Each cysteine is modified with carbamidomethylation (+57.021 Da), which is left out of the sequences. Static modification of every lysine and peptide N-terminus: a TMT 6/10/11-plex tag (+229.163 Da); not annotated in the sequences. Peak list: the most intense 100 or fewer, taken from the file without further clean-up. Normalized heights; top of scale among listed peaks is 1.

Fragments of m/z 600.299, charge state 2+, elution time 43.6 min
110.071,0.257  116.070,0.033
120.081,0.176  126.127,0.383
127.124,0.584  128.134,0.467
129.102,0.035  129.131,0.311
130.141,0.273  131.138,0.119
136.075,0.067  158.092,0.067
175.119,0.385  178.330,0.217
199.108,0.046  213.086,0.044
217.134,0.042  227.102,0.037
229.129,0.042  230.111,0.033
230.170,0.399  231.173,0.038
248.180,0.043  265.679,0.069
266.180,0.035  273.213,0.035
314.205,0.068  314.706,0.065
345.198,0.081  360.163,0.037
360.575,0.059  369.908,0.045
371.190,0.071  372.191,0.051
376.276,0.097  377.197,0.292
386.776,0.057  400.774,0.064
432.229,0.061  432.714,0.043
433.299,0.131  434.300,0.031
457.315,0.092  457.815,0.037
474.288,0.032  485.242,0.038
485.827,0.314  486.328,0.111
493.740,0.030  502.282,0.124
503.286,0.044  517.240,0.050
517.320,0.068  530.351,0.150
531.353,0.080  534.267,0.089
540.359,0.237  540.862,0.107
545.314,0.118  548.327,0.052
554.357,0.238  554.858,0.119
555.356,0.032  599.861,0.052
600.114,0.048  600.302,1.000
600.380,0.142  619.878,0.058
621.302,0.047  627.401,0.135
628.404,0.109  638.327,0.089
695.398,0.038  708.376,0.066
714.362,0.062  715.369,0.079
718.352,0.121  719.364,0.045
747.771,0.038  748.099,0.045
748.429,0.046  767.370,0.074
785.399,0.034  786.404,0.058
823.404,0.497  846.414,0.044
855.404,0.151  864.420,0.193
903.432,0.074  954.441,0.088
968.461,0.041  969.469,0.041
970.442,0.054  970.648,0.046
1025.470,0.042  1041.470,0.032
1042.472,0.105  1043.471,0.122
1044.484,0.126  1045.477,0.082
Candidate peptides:
1. N[Deamidated]SLYDMAR (secure)
Mods: deamidation on N1 | Monoisotopic mass: 1198.5855 Da | Bond coverage: 7 of 7 | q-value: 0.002 | Observed mass: 1198.583 Da
Fragment assignments: [(175.119, "y1"), (377.197, "y3"), (855.404, "y7"), (345.198, "b1"), (432.229, "b2"), (545.314, "b3"), (708.376, "b4"), (823.404, "b5"), (954.441, "b6"), (1025.470, "b7"), (158.092, "y1-NH3"), (229.129, "y2-NH3"), (517.320, "a3"), (600.302, "prec²⁺"), (136.075, "Y immonium"), (230.170, "whole tag"), (126.127, "reporter"), (127.124, "reporter"), (128.134, "reporter"), (129.131, "reporter"), (130.141, "reporter"), (131.138, "reporter"), (231.173, "whole tag 13C")]

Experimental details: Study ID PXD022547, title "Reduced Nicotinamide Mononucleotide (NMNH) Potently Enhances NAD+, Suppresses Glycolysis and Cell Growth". Species sampled: Homo sapiens. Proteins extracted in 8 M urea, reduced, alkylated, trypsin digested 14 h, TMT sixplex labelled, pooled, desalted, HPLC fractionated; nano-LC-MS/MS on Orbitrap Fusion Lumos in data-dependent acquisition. Experimental condition: material: cultured cells. For digestion, trypsin was used. Fragmentation: HCD; instrument: Orbitrap Fusion Lumos.